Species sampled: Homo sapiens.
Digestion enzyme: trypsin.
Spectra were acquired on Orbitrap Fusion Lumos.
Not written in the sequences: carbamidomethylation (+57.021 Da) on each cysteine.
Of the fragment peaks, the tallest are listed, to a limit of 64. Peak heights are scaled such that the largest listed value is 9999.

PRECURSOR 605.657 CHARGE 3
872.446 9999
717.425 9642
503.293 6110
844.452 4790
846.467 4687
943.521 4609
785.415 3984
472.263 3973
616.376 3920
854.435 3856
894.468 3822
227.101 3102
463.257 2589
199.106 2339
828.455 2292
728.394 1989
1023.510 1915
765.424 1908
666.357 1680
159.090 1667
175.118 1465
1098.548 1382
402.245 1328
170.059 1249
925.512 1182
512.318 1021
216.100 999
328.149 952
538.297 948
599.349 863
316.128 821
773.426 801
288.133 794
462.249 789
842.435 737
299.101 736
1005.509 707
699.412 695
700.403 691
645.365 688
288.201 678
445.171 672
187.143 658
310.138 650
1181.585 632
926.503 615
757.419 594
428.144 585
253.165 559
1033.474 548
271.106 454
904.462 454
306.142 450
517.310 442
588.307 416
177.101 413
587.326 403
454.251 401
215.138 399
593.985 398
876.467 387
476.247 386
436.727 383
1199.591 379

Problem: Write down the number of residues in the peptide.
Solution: 16 residues long.

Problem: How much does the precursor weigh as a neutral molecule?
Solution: Take the m/z, subtract 1.00728, multiply what remains by 3, and you get 1813.949 Da.

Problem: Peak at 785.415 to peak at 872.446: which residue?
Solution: The step is 87.031; serine (S) has residue mass 87.032 and matches it.

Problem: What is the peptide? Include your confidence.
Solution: LRLESEGSPETLTNLR (confidence 0.99)

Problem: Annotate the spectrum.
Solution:
| m/z | ion |
|---|---|
| 175.118 | y1 |
| 187.143 | int TL-CO |
| 199.106 | int PE-CO |
| 215.138 | int TL |
| 216.100 | int TN |
| 227.101 | int PE |
| 253.165 | b2-NH3 |
| 288.201 | y2 |
| 310.138 | int PET-H2O |
| 328.149 | int PET |
| 402.245 | y3 |
| 436.727 | b8(2+) |
| 463.257 | y8-H2O(2+) |
| 472.263 | y8(2+) |
| 476.247 | b9-H2O(2+) |
| 503.293 | y4 |
| 512.318 | b4 |
| 599.349 | b5 |
| 616.376 | y5 |
| 699.412 | y6-H2O |
| 700.403 | y6-NH3 |
| 717.425 | y6 |
| 728.394 | b6 |
| 757.419 | a7 |
| 785.415 | b7 |
| 828.455 | y7-H2O |
| 842.435 | y15-H2O(2+) |
| 844.452 | a8 |
| 846.467 | y7 |
| 854.435 | b8-H2O |
| 872.446 | b8 |
| 925.512 | y8-H2O |
| 943.521 | y8 |
| 1098.548 | b10 |
| 1181.585 | b11-H2O |
| 1199.591 | b11 |
Looks chimeric with: WEEVQSYIR (2+), giving b2 316.128, b3 445.171, y4 538.297, y5 666.357, y6 765.424, y7 894.468, y8 1023.510